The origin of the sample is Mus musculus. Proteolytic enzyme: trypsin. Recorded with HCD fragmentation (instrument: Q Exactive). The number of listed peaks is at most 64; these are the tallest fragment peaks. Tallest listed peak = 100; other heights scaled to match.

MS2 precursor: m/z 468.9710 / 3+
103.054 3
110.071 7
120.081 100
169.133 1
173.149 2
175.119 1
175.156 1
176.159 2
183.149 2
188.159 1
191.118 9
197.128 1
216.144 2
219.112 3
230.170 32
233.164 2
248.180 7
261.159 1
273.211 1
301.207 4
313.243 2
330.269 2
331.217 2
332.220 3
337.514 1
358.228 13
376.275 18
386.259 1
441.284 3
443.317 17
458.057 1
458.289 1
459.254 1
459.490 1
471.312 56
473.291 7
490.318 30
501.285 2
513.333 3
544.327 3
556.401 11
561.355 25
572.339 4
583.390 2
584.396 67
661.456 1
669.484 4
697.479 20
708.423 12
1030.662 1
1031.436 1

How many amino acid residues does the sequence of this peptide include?
It has 9 residues.

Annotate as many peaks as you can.
120.081 [imm(F)] | 191.118 [internal FA-CO] | 219.112 [internal FA] | 230.170 [whole tag] | 233.164 [internal IF-CO] | 261.159 [internal IF] | 273.211 [a1] | 301.207 [b1] | 358.228 [b2] | 376.275 [y1] | 443.317 [a3] | 471.312 [b3] | 473.291 [y2-NH3] | 490.318 [y2] | 544.327 [y3-NH3] | 556.401 [a4] | 561.355 [y3] | 584.396 [b4] | 669.484 [a5] | 697.479 [b5] | 708.423 [y4]

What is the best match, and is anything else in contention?
(tmt)-AGLLIFANK(tmt)
Estimated probability: 98%

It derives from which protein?
ADP-ribosylation factor-like protein 5A (Arl5a, Q80ZU0), residues 118 to 126.

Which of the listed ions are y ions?
y1, y2, y3 and y4.